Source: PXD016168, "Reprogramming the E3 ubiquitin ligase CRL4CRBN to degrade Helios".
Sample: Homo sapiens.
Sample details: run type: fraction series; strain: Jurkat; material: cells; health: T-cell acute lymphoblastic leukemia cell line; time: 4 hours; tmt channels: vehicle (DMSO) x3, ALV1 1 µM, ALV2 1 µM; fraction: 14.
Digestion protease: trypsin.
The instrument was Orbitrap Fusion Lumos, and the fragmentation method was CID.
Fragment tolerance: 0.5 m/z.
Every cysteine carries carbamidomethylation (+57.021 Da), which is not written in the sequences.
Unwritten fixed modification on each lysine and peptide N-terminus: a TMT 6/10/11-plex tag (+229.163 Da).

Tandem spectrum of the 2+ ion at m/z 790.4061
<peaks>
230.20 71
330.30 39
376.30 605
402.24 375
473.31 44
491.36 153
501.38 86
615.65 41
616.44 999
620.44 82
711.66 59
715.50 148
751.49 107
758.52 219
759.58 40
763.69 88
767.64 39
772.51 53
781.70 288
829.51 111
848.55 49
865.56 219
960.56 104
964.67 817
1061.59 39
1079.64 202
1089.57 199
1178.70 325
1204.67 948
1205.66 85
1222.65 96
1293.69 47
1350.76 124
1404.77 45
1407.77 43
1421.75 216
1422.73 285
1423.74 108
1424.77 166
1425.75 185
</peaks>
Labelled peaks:
y1: 376.30
b2: 402.24
y2: 491.36
b3: 501.38
b4: 616.44
y3: 620.44
b5: 715.50
y4: 751.49
precursor-H2O^2+: 781.70
b6: 829.51
y5-NH3: 848.55
y5: 865.56
b7: 960.56
y6: 964.67
y7: 1079.64
b8: 1089.57
y8: 1178.70
b9: 1204.67
b9 iso1: 1205.66
y9: 1293.69
Top hit: GDVDVNMEDK
Match confidence: firm, 99%
Mods: only the fixed ones; Mass error: +0.7 ppm; Share of listed intensity explained: 75%; Cleavages seen: 9 of 9; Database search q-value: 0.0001; Species: Homo sapiens